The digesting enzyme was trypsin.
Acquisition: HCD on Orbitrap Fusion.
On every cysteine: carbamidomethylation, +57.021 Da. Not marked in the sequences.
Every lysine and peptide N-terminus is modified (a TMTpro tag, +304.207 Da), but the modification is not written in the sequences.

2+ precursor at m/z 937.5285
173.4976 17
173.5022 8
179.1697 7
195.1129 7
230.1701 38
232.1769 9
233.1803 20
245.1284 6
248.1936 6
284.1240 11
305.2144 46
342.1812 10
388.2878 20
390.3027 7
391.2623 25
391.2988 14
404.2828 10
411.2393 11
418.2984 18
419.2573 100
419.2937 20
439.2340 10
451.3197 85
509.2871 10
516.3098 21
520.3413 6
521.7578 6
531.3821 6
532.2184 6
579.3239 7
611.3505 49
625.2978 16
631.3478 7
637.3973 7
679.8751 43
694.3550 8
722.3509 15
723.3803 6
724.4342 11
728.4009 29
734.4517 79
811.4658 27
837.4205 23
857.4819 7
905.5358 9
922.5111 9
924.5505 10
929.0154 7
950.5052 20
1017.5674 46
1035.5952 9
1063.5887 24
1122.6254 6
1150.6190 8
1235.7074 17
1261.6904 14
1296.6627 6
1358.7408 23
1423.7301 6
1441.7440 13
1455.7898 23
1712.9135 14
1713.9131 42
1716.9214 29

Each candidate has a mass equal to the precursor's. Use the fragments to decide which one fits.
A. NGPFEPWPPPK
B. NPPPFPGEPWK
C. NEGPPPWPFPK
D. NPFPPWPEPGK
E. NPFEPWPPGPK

NPPPFPGEPWK, listed as B. Matched fragment ions of the b and y series: 5 for A, 15 for B, 5 for C, 11 for D and 8 for E.

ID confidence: confident, 98%
Identified fragments: {"195.1129": "internal-PP", "245.1284": "internal-PF", "284.1240": "internal-PGE", "305.2144": "tag ion", "342.1812": "internal-PPF", "391.2623": "a1", "419.2573": "b1", "439.2340": "internal-PPPF", "451.3197": "y1", "509.2871": "y6^2+", "516.3098": "b2", "625.2978": "internal-PPFPGE", "631.3478": "y8^2+", "637.3973": "y2", "679.8751": "y9^2+", "728.4009": "y10^2+", "734.4517": "y3", "857.4819": "b5", "929.0154": "precursor-NH3^2+", "1017.5674": "y6", "1261.6904": "y8", "1358.7408": "y9", "1423.7301": "b10", "1455.7898": "y10"}